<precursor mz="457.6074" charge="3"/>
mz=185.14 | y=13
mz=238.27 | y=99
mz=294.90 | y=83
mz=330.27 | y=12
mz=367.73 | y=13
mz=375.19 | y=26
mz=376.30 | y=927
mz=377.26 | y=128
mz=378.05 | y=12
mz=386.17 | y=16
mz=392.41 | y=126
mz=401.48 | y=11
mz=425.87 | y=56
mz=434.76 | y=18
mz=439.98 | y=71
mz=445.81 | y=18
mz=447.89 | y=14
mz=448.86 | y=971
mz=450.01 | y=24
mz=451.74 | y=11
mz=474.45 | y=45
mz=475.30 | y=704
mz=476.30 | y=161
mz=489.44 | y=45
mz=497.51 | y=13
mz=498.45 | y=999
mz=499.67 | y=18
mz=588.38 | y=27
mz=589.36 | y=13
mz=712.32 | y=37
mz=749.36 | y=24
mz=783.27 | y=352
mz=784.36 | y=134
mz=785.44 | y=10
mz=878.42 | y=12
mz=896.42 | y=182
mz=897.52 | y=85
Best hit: (tmt)-GYFDALVK(tmt)
Assignment confidence: high
Also possible: none in contention
Monoisotopic mass: 1369.8011 Da
Precursor error: -0.6 ppm
Source protein: BAR/IMD domain-containing adapter protein 2 (BAIAP2, Q9UQB8)
Taxon: Homo sapiens
Neutral mass: 1369.800 Da
Order taken from the database: G1-D4
Marked peaks:
ion	m/z
b7^2	498.45
b6^2	448.86
y1	376.30
y2	475.30
b5	783.27
b6	896.42
y2 M+1	476.30
b5 M+1	784.36
y1 M+1	377.26
b5^2	392.41
y2^2	238.27
b6 M+1	897.52
y3^2	294.90
b6-18^2	439.98
b7-18^2	489.44
b4	712.32
y3	588.38
y3 M+1	589.36

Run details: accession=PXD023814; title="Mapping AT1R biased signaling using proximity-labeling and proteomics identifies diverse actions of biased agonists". Sample origin: Homo sapiens. Conditions of this sample: material: cells (streptavidin-enriched proximity-labeled proteins); genotype: doxycycline-inducible AT1R-APEX overexpression; extract: biotin-streptavidin enrichment; method: TMT multiplexed labeling, Orbitrap. Proteolysis: trypsin. Fragment ions were generated by CID. Low-resolution MS/MS; allow 0.5 m/z on fragment masses.